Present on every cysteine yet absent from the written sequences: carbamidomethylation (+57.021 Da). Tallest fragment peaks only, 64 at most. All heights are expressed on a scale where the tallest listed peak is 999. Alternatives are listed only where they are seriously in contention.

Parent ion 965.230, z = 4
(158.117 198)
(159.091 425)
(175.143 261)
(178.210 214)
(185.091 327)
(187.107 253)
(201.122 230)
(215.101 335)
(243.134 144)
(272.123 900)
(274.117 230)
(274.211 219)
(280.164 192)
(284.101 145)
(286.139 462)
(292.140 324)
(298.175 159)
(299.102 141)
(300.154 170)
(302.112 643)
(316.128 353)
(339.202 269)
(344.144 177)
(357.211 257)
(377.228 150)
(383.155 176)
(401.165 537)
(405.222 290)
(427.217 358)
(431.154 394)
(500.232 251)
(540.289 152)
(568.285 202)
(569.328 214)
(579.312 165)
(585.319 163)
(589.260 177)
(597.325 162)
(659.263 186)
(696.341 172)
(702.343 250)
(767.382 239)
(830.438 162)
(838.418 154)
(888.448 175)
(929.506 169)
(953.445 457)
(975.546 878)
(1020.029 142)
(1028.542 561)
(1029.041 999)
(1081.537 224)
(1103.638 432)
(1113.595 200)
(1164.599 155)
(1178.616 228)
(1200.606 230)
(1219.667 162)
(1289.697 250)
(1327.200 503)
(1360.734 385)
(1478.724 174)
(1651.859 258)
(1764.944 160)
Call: no confident match

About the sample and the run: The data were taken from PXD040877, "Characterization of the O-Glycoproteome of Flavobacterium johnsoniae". This one is from Flavobacterium johnsoniae UW101. Sample details: strain: UW101; material: soluble fraction; extract: SDS-PAGE gel bands, trypsin digest. The enzyme used for digestion was trypsin. Analysis was carried out on Orbitrap Fusion Lumos.